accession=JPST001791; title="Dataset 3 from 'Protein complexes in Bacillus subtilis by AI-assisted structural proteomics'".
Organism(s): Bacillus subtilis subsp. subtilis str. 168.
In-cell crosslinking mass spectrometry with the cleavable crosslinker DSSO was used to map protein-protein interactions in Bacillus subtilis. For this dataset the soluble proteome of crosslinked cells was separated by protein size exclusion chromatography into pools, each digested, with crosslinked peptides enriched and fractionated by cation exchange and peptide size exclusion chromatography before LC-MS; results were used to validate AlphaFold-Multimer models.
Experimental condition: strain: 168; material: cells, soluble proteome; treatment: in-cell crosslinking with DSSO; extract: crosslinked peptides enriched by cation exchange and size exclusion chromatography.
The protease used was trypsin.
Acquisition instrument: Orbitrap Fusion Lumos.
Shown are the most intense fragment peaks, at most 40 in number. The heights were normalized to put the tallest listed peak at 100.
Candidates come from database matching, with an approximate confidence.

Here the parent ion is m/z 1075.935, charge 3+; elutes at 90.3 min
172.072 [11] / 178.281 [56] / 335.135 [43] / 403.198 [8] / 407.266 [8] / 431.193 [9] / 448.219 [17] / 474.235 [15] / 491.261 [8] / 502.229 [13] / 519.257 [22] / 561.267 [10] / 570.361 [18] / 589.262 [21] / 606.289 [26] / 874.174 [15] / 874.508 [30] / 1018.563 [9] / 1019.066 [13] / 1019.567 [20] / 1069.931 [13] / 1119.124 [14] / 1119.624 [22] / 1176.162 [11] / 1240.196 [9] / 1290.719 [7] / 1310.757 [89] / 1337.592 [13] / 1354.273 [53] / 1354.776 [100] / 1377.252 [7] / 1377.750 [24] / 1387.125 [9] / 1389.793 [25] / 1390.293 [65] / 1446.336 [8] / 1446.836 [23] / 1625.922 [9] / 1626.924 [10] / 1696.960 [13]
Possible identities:
#1 GNYLASPPLVVAYALAGTVNINLKTDPIGVGK, good
Molecular formula: C148H241N37O43
Monoisotopic mass: 3224.7809 Da
Explained intensity: 68%
Precursor neutral mass: 3224.783 Da
Order taken from the database: G1-N2, P7-L15, G17-D26, I28-K32
Interpreted peaks:
1354.776,y27++ isotope
1310.757,y26++
1390.293,y28++ isotope
1354.273,y27++
335.135,b3
606.289,b6
1389.793,y28++
1446.836,y29++ isotope
519.257,b5
589.262,b6-NH3
570.361,y6
448.219,b4
1696.960,y17
1069.931,p-H2O+++
502.229,b5-NH3
172.072,b2
1626.924,y16 isotope
431.193,b4-NH3
1625.922,y16
1446.336,y29++
491.261,a5
407.266,int PPLV
1377.252,b27++